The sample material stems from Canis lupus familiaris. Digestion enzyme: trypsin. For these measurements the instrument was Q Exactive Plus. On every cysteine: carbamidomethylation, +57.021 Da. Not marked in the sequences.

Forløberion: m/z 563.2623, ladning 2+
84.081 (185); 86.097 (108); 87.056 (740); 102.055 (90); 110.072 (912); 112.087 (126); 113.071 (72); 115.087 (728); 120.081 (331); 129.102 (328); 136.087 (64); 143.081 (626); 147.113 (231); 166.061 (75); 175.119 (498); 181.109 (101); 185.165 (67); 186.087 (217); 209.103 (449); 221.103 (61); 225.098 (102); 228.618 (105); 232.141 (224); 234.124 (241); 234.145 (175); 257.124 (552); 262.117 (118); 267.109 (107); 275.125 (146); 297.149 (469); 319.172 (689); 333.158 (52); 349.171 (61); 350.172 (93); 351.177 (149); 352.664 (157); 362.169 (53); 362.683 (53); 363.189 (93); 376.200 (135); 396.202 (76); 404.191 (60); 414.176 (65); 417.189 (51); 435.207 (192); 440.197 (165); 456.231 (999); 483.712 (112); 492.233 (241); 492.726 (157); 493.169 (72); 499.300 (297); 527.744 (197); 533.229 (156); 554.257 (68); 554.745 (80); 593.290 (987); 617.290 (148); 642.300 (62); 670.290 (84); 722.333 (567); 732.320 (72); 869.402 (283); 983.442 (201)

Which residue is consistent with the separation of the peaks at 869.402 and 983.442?
The residue matching the gap of 114.040 is asparagine (N), residue mass 114.043.

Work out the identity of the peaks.
| m/z | ion |
|---|---|
| 87.056 | immonium N |
| 102.055 | immonium E |
| 110.072 | immonium H |
| 112.087 | immonium R-NH3 |
| 115.087 | a2 |
| 120.081 | immonium F |
| 143.081 | b2 |
| 175.119 | y1 |
| 186.087 | int AN |
| 225.098 | int HS |
| 232.141 | y2 |
| 234.124 | int NF-CO |
| 257.124 | b3 |
| 262.117 | int NF |
| 267.109 | int EH |
| 275.125 | int HH |
| 297.149 | y5++ |
| 319.172 | y3 |
| 333.158 | int ANF |
| 352.664 | y6-H2O++ |
| 376.200 | a4 |
| 404.191 | b4 |
| 414.176 | int FEH |
| 435.207 | y7++ |
| 456.231 | y4 |
| 483.712 | y8-NH3++ |
| 527.744 | y9++ |
| 554.257 | p-H2O++ |
| 554.745 | p-NH3++ |
| 593.290 | y5 |
| 642.300 | a6 |
| 670.290 | b6 |
| 722.333 | y6 |
| 869.402 | y7 |
| 983.442 | y8 |

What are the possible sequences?
AANFEHHSGR
Confidence: 0.99

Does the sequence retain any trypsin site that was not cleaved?
No, none.

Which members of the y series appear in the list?
y1, y2, y3, y4, y5, y6, y7, y8 and y9.

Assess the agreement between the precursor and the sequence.
From the calculated m/z, 563.2629, an error of -1.0 ppm follows.

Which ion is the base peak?
Ion y4 is the peak at m/z 456.231: the last 4 residues (HSGR), charge 1+.